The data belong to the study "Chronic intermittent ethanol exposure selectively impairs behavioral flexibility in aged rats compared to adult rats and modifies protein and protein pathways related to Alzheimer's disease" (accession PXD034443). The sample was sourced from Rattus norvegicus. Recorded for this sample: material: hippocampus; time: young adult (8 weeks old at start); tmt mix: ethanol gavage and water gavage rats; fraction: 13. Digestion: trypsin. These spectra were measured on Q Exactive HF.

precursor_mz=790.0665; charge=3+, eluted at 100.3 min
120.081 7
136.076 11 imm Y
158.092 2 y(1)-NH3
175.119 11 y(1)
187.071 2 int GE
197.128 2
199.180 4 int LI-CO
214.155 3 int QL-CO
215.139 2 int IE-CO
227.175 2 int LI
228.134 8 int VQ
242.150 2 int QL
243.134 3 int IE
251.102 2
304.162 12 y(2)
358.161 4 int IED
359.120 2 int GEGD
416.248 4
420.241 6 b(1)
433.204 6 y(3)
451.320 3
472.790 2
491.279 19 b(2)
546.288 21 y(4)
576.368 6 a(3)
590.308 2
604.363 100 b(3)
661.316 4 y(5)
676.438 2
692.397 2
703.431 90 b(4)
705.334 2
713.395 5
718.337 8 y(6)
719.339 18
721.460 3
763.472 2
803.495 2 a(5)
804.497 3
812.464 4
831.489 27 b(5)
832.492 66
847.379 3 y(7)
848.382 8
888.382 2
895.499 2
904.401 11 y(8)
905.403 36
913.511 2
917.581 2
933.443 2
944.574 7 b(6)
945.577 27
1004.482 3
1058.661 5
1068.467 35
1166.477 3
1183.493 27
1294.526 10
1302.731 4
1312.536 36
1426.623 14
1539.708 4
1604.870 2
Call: [+304.2071]-DALVQLIEDYGEGDIEER
Estimated probability: 99%
Mods: a TMTpro tag on the N-terminus | Formula: C96[13C]7H163N23[15N]2O38 | Error: +0.4 ppm | Intensity explained: 52% | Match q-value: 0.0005 | Protein match: Purine-rich element-binding protein gamma (Purg, A6IVT5) | Residues: 238-255 | Protein's organism: Rattus norvegicus | Precursor neutral mass: 2367.178 Da | Order not shown by the fragments: I7-Y10